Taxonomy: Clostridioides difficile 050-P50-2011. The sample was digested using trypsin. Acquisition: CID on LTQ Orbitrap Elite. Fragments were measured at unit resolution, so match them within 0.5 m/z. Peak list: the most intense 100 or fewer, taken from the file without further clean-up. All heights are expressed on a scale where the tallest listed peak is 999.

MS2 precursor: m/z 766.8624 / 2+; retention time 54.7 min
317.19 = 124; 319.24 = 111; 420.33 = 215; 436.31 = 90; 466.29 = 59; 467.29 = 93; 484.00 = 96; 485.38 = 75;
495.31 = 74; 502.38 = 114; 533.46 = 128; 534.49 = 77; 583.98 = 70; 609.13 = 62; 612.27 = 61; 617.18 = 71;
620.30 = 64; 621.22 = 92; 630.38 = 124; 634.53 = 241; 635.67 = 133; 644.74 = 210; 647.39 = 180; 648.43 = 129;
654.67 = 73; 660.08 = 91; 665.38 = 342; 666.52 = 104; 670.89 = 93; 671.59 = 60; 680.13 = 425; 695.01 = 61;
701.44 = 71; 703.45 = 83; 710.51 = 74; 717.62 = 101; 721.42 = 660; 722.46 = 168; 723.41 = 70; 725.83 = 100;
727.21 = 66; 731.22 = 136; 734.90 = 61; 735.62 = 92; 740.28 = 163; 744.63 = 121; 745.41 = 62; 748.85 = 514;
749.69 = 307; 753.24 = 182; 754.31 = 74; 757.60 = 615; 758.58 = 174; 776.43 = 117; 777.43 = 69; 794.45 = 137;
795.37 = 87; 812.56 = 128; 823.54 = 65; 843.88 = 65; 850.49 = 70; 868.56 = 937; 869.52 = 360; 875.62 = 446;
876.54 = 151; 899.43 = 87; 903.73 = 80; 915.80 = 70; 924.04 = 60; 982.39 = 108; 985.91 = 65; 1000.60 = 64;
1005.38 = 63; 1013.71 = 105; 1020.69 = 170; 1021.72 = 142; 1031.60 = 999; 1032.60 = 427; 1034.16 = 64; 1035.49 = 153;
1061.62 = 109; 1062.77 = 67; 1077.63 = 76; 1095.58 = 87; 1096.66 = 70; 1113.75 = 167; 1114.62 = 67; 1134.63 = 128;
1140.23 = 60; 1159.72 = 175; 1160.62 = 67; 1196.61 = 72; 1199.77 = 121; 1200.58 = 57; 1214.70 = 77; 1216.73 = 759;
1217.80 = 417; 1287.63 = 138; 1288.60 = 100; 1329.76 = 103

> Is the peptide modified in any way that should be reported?
No, none to report.

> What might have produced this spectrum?
1. SSAAGQYFSTLTDGK (99%)

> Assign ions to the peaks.
317.19 [b4] | 319.24 [y3] | 420.33 [y4] | 485.38 [b6-NH3] | 502.38 [b6] | 533.46 [y5] | 634.53 [y6] | 635.67 [y6 M+1] | 647.39 [b7-H2O] | 665.38 [b7] | 666.52 [b7 M+1] | 680.13 [y13^2+] | 703.45 [y7-H2O] | 721.42 [y7] | 722.46 [y7 M+1] | 757.60 [precursor-H2O^2+] | 794.45 [b8-H2O] | 795.37 [b8-H2O M+1] | 812.56 [b8] | 850.49 [y8-H2O] | 868.56 [y8] | 869.52 [y8 M+1] | 899.43 [b9] | 1000.60 [b10] | 1031.60 [y9] | 1032.60 [y9 M+1] | 1095.58 [b11-H2O] | 1113.75 [b11] | 1114.62 [b11 M+1] | 1159.72 [y10] | 1160.62 [y10 M+1] | 1196.61 [b12-H2O] | 1214.70 [b12] | 1216.73 [y11] | 1217.80 [y11 M+1] | 1287.63 [y12] | 1288.60 [y12 M+1] | 1329.76 [b13]

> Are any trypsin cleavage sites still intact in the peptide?
No missed sites.

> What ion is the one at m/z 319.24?
The annotation at m/z 319.24 is y3, which stands for the last 3 residues (DGK), charge 1+.

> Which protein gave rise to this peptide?
Branched-chain amino acid transport system carrier protein (brnQ, A0A9P4D8H4), residues 297 to 311 (shared; other genes: 1).

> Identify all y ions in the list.
y3, y4, y5, y6, y7, y8, y9, y10, y11, y12 and y13.